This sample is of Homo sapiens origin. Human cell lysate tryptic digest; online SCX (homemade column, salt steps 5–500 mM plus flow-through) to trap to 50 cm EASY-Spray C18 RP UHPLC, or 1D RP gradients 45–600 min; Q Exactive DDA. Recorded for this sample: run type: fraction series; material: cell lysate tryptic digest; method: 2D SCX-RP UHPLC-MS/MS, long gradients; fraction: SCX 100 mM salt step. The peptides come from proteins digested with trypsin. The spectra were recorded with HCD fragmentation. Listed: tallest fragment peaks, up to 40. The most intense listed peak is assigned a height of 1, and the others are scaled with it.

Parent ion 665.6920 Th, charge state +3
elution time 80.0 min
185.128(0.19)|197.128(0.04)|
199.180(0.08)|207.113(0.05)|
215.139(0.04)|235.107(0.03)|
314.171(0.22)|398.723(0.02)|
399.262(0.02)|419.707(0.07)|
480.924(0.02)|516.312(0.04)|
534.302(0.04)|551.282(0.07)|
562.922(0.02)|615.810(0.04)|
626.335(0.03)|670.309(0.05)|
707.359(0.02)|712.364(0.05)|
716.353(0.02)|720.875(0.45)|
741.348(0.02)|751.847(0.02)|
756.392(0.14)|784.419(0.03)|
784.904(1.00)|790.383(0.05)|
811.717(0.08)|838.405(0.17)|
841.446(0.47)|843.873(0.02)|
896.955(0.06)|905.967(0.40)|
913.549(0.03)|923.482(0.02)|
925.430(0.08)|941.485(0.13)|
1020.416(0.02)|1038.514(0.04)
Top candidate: LAEIGAPIQ(deam)GNREELVER, probability 0.90 / LAEIGAPIQGN(deam)REELVER, probability 0.05
The site of the modification is ambiguous.
Modified residues: deamidation on Q9
Precursor error: +5.5 ppm
Share of listed intensity explained: 74%
Bond coverage: 9 of 17
Source protein: Splicing factor 3B subunit 2 (SF3B2, Q13435)
Location: 36-53
Species: Homo sapiens
Precursor neutral mass: 1994.054 Da
Order taken from the database: P7-I8, G10-E14, L15-R18
Peak assignments, taking the likeliest candidate: 185.128 (b2+) | 314.171 (b3+) | 516.312 (y4+) | 551.282 (y9++) | 615.810 (y10++) | 712.364 (y12-NH3++) | 720.875 (y12++) | 756.392 (y13++) | 784.904 (y14++) | 841.446 (y15++) | 896.955 (y16-H2O++) | 905.967 (y16++) | 941.485 (y17++)